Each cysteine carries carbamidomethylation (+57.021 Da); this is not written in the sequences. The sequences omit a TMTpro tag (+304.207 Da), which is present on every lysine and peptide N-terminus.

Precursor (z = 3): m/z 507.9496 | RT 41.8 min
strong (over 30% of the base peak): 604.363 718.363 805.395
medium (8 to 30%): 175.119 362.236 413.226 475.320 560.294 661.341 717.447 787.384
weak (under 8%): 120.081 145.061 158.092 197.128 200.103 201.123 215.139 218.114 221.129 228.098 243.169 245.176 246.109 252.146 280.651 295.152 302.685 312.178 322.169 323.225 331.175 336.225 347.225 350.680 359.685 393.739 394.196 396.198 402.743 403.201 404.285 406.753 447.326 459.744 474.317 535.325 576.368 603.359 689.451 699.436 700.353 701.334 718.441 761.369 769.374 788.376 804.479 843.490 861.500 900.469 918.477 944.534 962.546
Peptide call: GLEISGTFTHR
Confidence in the match: very high, 99%
Modifications: only the fixed ones
Molecular formula: C61[13C]7H109N17[15N]2O20
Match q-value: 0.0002
From protein: AP-2 complex subunit beta (Ap2b1, Q9DBG3)
Measured neutral mass: 1520.827 Da
Labelled peaks: b(3) at 604.363, y(7) at 805.395, y(6) at 718.363, b(2) at 475.320, b(4) at 717.447, y(4) at 560.294, y(1) at 175.119, y(3) at 413.226, y(7)-H2O at 787.384, b(1) at 362.236, y(5) at 661.341, Imm-F at 120.081, a(3) at 576.368, y(8) at 918.477, y(7)++ at 403.201, b(5) at 804.479, y(2) at 312.178, y(7)-H2O++ at 394.196, a(4) at 689.451, a(2) at 447.326, y(6)++ at 359.685, b(6) at 861.500, y(6)-H2O at 700.353, y(5)++ at 331.175, y(7)-NH3 at 788.376, y(6)-H2O++ at 350.680, y(5)-H2O++ at 322.169, y(6)-NH3 at 701.334, y(4)++ at 280.651, y(2)-NH3 at 295.152, b(7)-H2O at 944.534, internal SG at 145.061, internal SGT-H2O at 228.098, y(8)++ at 459.744, internal SGT at 246.109, y(3)-NH3 at 396.198, b(7) at 962.546, internal IS at 201.123, y(8)-H2O at 900.469, b(4)-H2O at 699.436, y(1)-NH3 at 158.092, b(6)-H2O at 843.490

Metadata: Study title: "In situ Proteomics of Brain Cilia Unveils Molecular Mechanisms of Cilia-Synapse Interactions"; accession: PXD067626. The sample was sourced from Mus musculus. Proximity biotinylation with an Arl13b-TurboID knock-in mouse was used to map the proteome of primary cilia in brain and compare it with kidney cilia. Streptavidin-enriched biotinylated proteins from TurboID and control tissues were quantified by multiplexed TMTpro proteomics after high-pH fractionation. Recorded for this sample: extract: streptavidin-enriched biotinylated proteins; fraction: fraction 6. The peptides result from digestion with trypsin. Fragmentation was done with HCD.